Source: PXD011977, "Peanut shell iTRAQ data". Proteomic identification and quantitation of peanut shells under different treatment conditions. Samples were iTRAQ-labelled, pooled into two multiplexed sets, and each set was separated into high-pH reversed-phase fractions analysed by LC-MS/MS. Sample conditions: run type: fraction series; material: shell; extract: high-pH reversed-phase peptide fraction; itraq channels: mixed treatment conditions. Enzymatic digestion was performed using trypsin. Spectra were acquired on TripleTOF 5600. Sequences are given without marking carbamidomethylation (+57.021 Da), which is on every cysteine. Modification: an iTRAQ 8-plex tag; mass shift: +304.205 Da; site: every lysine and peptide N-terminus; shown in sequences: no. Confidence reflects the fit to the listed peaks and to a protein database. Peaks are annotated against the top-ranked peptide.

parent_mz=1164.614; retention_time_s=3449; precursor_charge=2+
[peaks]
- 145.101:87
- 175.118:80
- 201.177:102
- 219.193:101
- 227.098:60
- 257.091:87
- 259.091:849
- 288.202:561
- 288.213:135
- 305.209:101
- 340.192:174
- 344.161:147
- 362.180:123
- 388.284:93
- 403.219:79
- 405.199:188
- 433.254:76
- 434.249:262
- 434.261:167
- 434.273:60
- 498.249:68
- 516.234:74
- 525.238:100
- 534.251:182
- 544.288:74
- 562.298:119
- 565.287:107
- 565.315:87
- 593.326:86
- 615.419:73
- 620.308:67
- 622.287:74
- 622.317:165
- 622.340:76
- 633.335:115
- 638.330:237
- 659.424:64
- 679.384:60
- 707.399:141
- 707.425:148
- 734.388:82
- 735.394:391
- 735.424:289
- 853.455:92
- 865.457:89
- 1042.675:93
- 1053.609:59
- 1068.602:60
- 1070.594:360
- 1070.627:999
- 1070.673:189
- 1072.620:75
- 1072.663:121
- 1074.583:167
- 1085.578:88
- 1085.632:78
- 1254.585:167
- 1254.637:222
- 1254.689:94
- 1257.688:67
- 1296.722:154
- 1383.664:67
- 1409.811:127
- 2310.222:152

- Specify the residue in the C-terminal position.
  Arginine, written R.

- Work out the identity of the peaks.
  175.118 = y1, 288.202 = y2, 679.384 = y5, 865.457 = y6, 1254.637 = y9, 1383.664 = y10, 434.261 = b1, 565.287 = b2, 622.317 = b3, 735.394 = b4, 1074.583 = b7

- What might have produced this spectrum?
  EMGLPLEPYEWYLDLR (very high)

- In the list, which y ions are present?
  y1, y2, y5, y6, y9 and y10.